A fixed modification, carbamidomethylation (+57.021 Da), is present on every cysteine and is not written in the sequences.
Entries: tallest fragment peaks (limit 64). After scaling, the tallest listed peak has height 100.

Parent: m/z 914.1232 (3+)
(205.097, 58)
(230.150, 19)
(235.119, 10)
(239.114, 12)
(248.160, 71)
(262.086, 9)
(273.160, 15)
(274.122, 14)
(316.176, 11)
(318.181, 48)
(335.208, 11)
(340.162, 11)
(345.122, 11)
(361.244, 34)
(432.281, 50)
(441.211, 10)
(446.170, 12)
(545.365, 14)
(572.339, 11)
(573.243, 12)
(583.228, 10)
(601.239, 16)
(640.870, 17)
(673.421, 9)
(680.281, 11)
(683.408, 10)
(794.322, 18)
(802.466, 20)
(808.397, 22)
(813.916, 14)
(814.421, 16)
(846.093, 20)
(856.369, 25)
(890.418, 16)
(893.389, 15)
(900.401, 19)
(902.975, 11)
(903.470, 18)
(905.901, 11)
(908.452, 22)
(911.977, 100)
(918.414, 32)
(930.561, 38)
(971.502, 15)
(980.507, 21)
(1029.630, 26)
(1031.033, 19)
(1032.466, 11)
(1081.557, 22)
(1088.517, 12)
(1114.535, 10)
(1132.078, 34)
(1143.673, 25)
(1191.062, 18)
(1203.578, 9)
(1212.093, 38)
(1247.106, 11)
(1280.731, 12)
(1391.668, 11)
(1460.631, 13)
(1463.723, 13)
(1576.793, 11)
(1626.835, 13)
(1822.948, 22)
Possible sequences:
- GFICTTTHPVGCEHNVKEQIALTK (very high, 99%)
Mods: only the fixed ones; Elemental formula: C118H190N34O37S2; Theoretical neutral mass: 2739.3473 Da; Explained intensity: 84%; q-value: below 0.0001; Taxon: Aliivibrio salmonicida; Observed mass: 2739.348 Da; Order taken from the database: G1-F2, P9-V10, G11-E13, T23-K24
Ion assignments: 911.98 y_16^2+, 248.16 y_2, 205.10 b_2, 432.28 y_4, 318.18 b_3, 1212.09 y_21^2+, 930.56 y_8, 361.24 y_3, 1132.08 y_20^2+, 918.41 b_8, 1029.63 y_9, 856.37 b_15^2+, 1143.67 y_10, 908.45 precursor-NH3^3+, 1822.95 y_16, 1081.56 y_19^2+, 808.40 y_21^3+, 980.51 y_17^2+, 846.09 y_22^3+, 802.47 y_7, 230.15 y_2-H2O, 1031.03 y_18^2+, 900.40 b_8-H2O, 903.47 y_16-NH3^2+, 640.87 y_11^2+, 890.42 a_8, 814.42 y_14^2+ M+1, 971.50 y_17-H2O^2+, 545.37 y_5, 813.92 y_14^2+, 274.12 int. IC, 1460.63 b_13, 1626.84 y_14, 1280.73 y_11, 446.17 int. VGCE, 239.11 int. TH, 902.98 y_16-H2O^2+, 905.90 b_16^2+, 572.34 y_10^2+, 340.16 int. TTH, 680.28 int. PVGCEH, 1247.11 b_22^2+, 441.21 int. TTTH, 235.12 int. HP, 1114.54 b_10, 673.42 y_6, 1203.58 y_21-NH3^2+, 262.09 int. CT

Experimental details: Taxonomy: Aliivibrio salmonicida LFI1238. Sample conditions: strain: LFI1238; medium: minimal medium with 1% beta-chitin as sole carbon source; time: mid-exponential phase. Proteolysis was carried out with trypsin. The spectra come from Q Exactive, and fragmentation was by HCD.